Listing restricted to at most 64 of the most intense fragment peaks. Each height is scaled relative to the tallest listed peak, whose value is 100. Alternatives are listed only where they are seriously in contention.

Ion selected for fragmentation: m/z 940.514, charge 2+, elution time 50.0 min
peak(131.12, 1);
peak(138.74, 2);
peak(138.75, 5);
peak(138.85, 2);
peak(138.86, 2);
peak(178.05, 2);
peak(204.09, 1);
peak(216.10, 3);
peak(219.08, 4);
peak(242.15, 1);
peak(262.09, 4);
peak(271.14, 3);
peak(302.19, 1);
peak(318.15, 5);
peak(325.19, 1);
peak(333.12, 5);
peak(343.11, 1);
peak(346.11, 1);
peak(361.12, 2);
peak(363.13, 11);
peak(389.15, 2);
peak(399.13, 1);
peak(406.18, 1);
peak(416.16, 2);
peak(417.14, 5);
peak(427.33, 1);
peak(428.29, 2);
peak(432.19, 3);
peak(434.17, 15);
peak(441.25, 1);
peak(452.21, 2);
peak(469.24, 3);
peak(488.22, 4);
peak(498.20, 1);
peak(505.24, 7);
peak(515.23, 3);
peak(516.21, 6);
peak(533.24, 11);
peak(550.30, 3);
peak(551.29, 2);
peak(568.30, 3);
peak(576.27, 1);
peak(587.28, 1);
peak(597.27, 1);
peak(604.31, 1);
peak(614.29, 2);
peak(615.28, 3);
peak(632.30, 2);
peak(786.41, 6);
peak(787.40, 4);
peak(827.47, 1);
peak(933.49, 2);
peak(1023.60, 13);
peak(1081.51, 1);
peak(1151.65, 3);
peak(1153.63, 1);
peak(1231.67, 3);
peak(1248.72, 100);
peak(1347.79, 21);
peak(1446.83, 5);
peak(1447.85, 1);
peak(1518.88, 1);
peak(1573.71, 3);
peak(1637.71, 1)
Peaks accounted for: 1248.72 y13; 1347.79 y14; 434.17 b4; 1023.60 y10; 533.24 b5; 363.13 b3; 505.24 a5; 516.21 b5-NH3; 318.15 internal M(ox)AV; 333.12 internal NM(ox)A; 417.14 b4-NH3; 1446.83 y15; 262.09 internal NM(ox); 219.08 internal M(ox)A; 469.24 b5-CH4SO; 615.28 b6-NH3; 432.19 internal NM(ox)AV; 515.23 b5-H2O; 568.30 b6-CH4SO; 216.10 b2; 1151.65 y12; 1231.67 y13-NH3; 550.30 internal PGAPVQ; 416.16 b4-H2O; 632.30 b6; 614.29 b6-H2O; 827.47 y8; 406.18 a4; 604.31 a6; 325.19 internal PVQ; 346.11 b3-NH3
Match: TNM(ox)AVVPGAPVQGLVARPS (strong)
PTMs: oxidation on M3
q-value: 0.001
Source protein: Syndecan binding protein (SDCBP, A0A4X1SNY0)
Residues: 68-86
Measured neutral mass: 1879.013 Da
Residues the ladder does not order: T1-N2, G8-A9, P10-V11, Q12-S19

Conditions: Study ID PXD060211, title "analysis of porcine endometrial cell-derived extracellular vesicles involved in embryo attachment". Species: Sus scrofa domesticus. Protease for the digest: trypsin. The peptides were measured on Q Exactive.